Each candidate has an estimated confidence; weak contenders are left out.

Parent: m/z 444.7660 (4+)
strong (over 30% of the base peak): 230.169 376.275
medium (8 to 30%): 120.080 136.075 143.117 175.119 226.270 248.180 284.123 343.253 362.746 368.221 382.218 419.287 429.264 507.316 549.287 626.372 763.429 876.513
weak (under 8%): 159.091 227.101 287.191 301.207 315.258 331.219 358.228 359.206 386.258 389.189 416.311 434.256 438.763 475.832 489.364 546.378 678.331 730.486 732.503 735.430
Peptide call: [+229.1629]-LPEGHLPEGAGLK[+229.1629] (high, 99%)
Modified residues: a TMT 6/10/11-plex tag on the N-terminus and a TMT 6/10/11-plex tag on K13
Molecular formula: C75[13C]8H136N18[15N]2O22
Calculated monoisotopic mass: 1775.0347 Da
Mass error: +0.1 ppm
Bonds covered: 7 of 12
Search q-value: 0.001
Source protein: Protein AHNAK2 (AHNAK2, Q8IVF2)
Protein's organism: Homo sapiens
Order not shown by the fragments: P2-G4, P7-A10
Peak identities: y(1) 376.275 | y(2) 489.364 | y(3) 546.378 | y(8) 2+ 507.316 | y(12) 4+ 359.206 | b(1) 343.253 | b(4) 626.372 | b(5) 763.429 | b(5) 2+ 382.218 | b(6) 876.513 | b(6) 2+ 438.763 | a(1) 315.258 | a(5) 735.430 | internal-PE 227.101 | internal-PEG 284.123 | whole tag 230.169

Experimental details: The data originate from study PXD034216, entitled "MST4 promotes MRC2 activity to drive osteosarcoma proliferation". Organism of origin: Homo sapiens. Proteins were proteolysed with trypsin. The mass spectrometer used was Orbitrap Fusion, with HCD as the fragmentation method.